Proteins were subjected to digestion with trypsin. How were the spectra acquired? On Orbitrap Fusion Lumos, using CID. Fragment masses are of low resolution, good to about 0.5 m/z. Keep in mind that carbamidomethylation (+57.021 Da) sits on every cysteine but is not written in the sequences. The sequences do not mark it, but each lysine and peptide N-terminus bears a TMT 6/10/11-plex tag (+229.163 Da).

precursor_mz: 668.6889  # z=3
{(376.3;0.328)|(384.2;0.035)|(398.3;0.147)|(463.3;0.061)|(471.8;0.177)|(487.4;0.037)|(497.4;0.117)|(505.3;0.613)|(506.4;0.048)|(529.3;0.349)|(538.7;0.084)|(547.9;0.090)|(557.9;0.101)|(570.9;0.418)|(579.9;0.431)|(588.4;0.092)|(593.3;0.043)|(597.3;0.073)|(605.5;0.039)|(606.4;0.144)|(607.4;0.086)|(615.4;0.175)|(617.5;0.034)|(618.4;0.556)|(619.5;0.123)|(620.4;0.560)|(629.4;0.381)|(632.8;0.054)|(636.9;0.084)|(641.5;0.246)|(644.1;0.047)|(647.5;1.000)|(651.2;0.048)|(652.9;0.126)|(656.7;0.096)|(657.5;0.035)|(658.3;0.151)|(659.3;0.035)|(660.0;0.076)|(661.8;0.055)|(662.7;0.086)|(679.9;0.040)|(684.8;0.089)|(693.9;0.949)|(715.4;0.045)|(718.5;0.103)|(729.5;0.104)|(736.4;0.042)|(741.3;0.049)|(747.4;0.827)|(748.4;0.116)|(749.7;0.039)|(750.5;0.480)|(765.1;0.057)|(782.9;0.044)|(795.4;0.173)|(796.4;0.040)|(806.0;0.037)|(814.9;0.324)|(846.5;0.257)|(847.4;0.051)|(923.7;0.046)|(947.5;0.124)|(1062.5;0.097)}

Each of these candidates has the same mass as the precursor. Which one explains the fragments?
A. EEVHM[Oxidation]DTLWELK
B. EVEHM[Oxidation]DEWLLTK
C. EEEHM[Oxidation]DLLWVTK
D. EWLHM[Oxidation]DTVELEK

Candidate D.

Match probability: 99%
Fragment assignments: 693.9 is b9^2; 747.4 is y4; 505.3 is y2; 620.4 is b8-18^2; 618.4 is y3; 750.5 is b10^2; 579.9 is b7^2; 570.9 is b7-18^2; 629.4 is b8^2; 529.3 is b6^2; 376.3 is y1; 814.9 is b11^2; 846.5 is y5; 471.8 is b5^2; 795.4 is b4; 658.3 is b3; 398.3 is b4^2; 947.5 is y6; 619.5 is y3 M+1; 748.4 is y4 M+1; 1062.5 is y7; 684.8 is b9-18^2; 662.7 is precursor-18^3; 847.4 is y5 M+1; 741.3 is b10-18^2; 506.4 is y2 M+1; 796.4 is b4 M+1; 605.5 is y8^2; 806.0 is b11-18^2; 659.3 is b3 M+1